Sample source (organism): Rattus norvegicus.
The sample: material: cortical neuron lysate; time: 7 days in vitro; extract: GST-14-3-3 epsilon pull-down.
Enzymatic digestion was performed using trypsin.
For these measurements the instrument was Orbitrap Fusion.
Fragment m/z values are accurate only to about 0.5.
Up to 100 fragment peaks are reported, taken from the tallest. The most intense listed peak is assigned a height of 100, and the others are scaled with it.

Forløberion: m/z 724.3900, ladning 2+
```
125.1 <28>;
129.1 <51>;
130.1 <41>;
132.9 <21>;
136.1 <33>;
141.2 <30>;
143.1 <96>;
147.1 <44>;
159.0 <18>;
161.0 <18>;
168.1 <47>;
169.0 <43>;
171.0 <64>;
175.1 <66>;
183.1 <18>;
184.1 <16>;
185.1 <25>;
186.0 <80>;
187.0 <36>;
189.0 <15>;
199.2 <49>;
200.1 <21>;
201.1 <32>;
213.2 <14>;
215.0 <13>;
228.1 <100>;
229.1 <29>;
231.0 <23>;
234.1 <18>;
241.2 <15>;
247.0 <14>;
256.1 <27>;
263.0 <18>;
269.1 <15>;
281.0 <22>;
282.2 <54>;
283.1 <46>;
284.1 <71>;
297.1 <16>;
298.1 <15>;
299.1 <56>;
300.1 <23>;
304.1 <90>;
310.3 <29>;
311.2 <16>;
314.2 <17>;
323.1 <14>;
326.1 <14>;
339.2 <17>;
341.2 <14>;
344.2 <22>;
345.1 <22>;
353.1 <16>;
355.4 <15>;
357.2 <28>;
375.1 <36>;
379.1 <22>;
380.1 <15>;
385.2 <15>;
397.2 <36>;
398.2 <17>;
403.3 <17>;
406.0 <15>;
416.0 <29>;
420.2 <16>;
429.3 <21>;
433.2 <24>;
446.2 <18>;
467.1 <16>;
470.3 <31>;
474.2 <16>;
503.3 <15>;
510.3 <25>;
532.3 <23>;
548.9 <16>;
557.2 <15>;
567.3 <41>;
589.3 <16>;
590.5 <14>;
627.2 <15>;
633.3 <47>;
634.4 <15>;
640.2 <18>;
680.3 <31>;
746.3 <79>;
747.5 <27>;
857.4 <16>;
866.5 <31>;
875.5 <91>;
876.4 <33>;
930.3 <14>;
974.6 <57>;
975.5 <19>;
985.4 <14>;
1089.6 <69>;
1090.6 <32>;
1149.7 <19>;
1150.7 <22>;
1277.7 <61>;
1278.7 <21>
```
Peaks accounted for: 147.1: y1, 310.3: y2, 397.2: y3, 510.3: y4, 567.3: y5, 680.3: y6, 866.5: y7, 1149.7: y9, 186.0: b2, 299.1: b3, 129.1: y1-H2O, 168.1: b2-H2O, 282.2: b3-NH3, 136.1: imm(Y), 159.0: imm(W)
Sequence: QGIPWWLGLSYK
Estimated probability: 0.70
Lower-ranked matches: QGLPWWLGISYK (prob. 0.30)
Mass alone cannot separate the I and L versions.
Measured neutral mass: 1446.765 Da